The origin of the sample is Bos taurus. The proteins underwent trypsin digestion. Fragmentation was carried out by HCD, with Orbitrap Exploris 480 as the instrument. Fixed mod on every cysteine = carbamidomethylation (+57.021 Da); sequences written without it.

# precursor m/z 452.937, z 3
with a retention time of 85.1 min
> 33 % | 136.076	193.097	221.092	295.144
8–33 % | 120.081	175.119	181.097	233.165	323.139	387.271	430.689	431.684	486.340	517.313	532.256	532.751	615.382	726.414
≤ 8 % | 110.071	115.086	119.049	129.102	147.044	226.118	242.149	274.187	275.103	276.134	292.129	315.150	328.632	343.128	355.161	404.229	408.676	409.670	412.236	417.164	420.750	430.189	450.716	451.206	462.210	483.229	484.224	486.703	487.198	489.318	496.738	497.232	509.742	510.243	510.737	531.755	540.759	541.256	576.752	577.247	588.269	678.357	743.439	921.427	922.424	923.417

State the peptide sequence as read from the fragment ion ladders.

The precursor ion at m/z 452.937 carries charge 3+, so its neutral mass is 1355.789 Da.

y ions read from the C-terminal end; the starting point is water plus a proton (19.018):
y1 175.119: +156.101 = R
y2 274.187: +99.068 = V
y3 387.271: +113.084 = L/I
y4 486.340: +99.069 = V
y5 615.382: +129.042 = E
y6 743.439: +128.057 = Q
From the last y ion to the intact peptide (MH+): 613.36 = a gap of unknown composition

b series, N-terminal end first, starting from the mass of a proton (1.007):
b? 404.229: +403.222 = a gap of unknown composition
b? 517.313: +113.084 = L/I

The complement of y 743.439 lies 97.05 from b 517.313: P

Together the steps give [gap 403.222]LPQEVLVR, with each open stretch written as its mass. Each L may be isoleucine.

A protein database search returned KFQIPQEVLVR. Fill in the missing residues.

403.222 Da is KFQ, whose residues add up to 403.222.
The peptide's calculated mass is 1355.793 Da.

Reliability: very strong
Identified fragments: {"immonium F": 120.081, "y(1)": 175.119, "y(2)": 274.187, "y(3)": 387.271, "b(3)": 404.229, "y(7)-NH3 2+": 412.236, "y(7) 2+": 420.750, "y(4)": 486.340, "a(4)": 489.318, "b(4)": 517.313, "y(5)": 615.382, "y(6)-NH3": 726.414, "y(6)": 743.439}